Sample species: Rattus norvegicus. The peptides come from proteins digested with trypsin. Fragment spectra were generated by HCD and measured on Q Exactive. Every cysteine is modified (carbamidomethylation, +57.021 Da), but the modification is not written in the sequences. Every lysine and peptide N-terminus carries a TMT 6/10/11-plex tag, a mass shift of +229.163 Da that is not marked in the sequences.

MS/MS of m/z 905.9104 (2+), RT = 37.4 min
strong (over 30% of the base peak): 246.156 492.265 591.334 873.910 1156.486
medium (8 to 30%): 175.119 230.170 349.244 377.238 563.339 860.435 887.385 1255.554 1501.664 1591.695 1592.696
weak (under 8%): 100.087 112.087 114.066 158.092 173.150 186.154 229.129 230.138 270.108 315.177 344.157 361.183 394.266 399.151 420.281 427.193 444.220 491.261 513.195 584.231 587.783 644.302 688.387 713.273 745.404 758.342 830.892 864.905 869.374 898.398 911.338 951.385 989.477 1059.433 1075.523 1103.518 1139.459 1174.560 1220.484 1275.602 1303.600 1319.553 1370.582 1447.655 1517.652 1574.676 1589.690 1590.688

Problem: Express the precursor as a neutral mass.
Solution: A neutral mass of 1809.806 Da follows from (m/z − 1.00728) × 2.

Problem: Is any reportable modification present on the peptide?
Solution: Yes, oxidation on M11.

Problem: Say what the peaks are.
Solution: {"175.119": "y1", "246.156": "y2", "361.183": "y3", "951.385": "y8", "1220.484": "y11", "1319.553": "y12", "377.238": "b1", "492.265": "b2", "591.334": "b3", "688.387": "b4", "745.404": "b5", "860.435": "b6", "989.477": "b7", "1103.518": "b8", "1174.560": "b9", "1303.600": "b10", "158.092": "y1-NH3", "229.129": "y2-NH3", "344.157": "y3-NH3", "444.220": "y4-CH4SO", "644.302": "y6-CH4SO", "758.342": "y7-CH4SO", "887.385": "y8-CH4SO", "1059.433": "y10-CH4SO", "1156.486": "y11-CH4SO", "1255.554": "y12-CH4SO", "1370.582": "y13-CH4SO", "1501.664": "b12-CH4SO", "349.244": "a1", "563.339": "a3", "1075.523": "a8", "1275.602": "a10", "873.910": "parent-CH4SO 2+", "270.108": "int PGD", "399.151": "int PGDE", "513.195": "int PGDEN", "584.231": "int PGDENA", "112.087": "R-NH3 immonium", "230.170": "whole tag"}

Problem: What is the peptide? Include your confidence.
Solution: FDVPGDENAEM[Oxidation]DAR [0.99]

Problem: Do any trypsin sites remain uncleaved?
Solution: None.